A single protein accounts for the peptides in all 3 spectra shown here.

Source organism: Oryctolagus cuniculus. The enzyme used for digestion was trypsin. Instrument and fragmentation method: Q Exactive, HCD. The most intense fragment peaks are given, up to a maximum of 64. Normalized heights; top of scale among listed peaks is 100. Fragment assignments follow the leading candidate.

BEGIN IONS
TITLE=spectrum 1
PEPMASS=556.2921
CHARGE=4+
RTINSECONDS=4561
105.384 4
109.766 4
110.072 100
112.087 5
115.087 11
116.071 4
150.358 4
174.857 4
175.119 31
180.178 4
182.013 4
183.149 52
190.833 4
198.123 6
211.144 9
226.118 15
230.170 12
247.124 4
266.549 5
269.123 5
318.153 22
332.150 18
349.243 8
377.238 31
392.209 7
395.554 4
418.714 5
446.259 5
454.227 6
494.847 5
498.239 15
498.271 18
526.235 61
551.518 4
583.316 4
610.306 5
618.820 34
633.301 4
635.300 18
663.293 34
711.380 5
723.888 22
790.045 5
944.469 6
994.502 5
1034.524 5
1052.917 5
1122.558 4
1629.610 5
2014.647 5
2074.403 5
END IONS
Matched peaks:
- 175.119: y1+
- 498.271: y4+
- 392.209: y6++
- 618.820: y10++
- 723.888: y12++
- 377.238: b1+
- 526.235: b2+
- 663.293: b3+
- 332.150: b3++
- 994.502: y8-NH3+
- 1122.558: y9-NH3+
- 610.306: y10-NH3++
- 349.243: a1+
- 498.239: a2+
- 635.300: a3+
- 183.149: internal LP-CO
- 198.123: internal PQ-CO
- 211.144: internal LP
- 226.118: internal PQ
- 454.227: internal PQLD
- 110.072: imm H
- 112.087: imm R-NH3
- 230.170: intact tag
Top hit: [+229.1629]-FC[+45.9877]HLPIPQLDREPPER
Confidence: almost certain, 99%

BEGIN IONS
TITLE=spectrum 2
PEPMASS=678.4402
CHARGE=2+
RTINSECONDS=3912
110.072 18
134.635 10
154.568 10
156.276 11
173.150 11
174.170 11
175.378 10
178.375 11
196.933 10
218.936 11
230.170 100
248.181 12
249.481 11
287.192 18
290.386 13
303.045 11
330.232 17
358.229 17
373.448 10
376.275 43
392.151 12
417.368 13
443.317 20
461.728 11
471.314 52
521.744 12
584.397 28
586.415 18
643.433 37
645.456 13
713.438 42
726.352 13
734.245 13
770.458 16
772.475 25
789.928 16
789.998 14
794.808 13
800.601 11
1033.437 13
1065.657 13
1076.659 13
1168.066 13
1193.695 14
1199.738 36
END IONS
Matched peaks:
- 376.275: y1+
- 586.415: y3+
- 643.433: y4+
- 772.475: y5+
- 287.192: b1+
- 358.229: b2+
- 471.314: b3+
- 584.397: b4+
- 713.438: b5+
- 770.458: b6+
- 330.232: a2+
- 443.317: a3+
- 230.170: intact tag
Top hit: [+229.1629]-GALLEGPLK[+229.1629]
Confidence: almost certain, 99%

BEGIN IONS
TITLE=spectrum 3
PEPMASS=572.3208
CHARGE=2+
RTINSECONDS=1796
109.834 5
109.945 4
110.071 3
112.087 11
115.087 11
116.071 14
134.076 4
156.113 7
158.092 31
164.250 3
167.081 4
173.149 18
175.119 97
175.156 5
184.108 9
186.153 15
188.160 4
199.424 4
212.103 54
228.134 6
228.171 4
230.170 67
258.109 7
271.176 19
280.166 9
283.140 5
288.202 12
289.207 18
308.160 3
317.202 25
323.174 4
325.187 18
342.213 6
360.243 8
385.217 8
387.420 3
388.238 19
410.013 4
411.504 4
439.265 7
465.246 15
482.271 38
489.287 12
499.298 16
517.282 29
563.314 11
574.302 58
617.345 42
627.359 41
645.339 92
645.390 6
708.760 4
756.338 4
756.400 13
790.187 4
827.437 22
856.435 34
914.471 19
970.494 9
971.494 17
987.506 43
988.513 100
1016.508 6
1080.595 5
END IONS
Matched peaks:
- 175.119: y1+
- 288.202: y2+
- 499.298: y4+
- 627.359: y6+
- 756.400: y7+
- 827.437: y8+
- 317.202: b1+
- 388.238: b2+
- 517.282: b3+
- 574.302: b4+
- 645.339: b5+
- 856.435: b7+
- 158.092: y1-NH3+
- 271.176: y2-NH3+
- 385.217: y3-NH3+
- 482.271: y4-NH3+
- 289.207: a1+
- 360.243: a2+
- 489.287: a3+
- 617.345: a5+
- 563.314: p-H2O++
- 184.108: internal PN-CO
- 212.103: internal PN
- 228.134: internal NL
- 258.109: internal AEG
- 283.140: internal APN
- 325.187: internal PNL
- 112.087: imm R-NH3
- 230.170: intact tag
Top hit: [+229.1629]-SAEGAPNLR
Confidence: almost certain, 99%

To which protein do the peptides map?
Latent-transforming growth factor beta-binding protein 2 (LTBP2, G1T6Q0).